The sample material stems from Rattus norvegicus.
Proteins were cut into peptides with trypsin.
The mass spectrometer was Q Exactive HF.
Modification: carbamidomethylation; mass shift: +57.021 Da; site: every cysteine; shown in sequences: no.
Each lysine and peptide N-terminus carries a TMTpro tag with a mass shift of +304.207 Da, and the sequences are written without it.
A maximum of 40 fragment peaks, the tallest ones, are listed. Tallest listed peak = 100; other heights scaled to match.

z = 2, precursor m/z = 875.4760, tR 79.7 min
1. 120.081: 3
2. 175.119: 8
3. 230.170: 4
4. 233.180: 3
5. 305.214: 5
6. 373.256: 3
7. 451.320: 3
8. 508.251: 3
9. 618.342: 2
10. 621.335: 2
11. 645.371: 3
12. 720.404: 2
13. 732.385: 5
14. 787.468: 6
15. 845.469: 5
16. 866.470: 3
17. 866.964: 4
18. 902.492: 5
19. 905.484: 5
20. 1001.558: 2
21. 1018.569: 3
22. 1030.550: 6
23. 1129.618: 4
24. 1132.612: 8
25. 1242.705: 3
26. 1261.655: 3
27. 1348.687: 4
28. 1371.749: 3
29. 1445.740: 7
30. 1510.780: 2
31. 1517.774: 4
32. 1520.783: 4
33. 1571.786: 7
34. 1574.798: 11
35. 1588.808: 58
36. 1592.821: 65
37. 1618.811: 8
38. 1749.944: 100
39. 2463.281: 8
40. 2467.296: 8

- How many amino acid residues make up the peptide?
  The peptide has 13 residues.

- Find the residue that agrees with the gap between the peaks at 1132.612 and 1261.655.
  The gap is 129.043, which matches glutamate (E), residue mass 129.043.

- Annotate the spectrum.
  m/z 175.119: y1 +R
m/z 508.251: y4 +FGE
m/z 621.335: y5 +L
m/z 720.404: y6 +V
m/z 905.484: y8 +GQ
m/z 1018.569: y9 +L
m/z 1132.612: y10 +N
m/z 1261.655: y11 +E
m/z 1348.687: y12 +S
m/z 618.342: b3 +PSE
m/z 732.385: b4 +N
m/z 845.469: b5 +L
m/z 902.492: b6 +G
m/z 1030.550: b7 +Q
m/z 1129.618: b8 +V
m/z 1242.705: b9 +L
m/z 1371.749: b10-H2O
m/z 866.470: precursor-H2O++
m/z 866.964: precursor-NH3++
m/z 1749.944: precursor
m/z 120.081: imm(F)
m/z 305.214: intact tag

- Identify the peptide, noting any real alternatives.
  {"PSENLGQVLFGER": "99%"}

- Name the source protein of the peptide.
  Transmembrane 9 superfamily member 2 (Tm9sf2, Q66HG5), residues 92 to 104.

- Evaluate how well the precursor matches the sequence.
  The error is -0.4 ppm relative to the theoretical m/z of 875.4764.

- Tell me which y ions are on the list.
  y1, y4, y5, y6, y8, y9, y10, y11 and y12.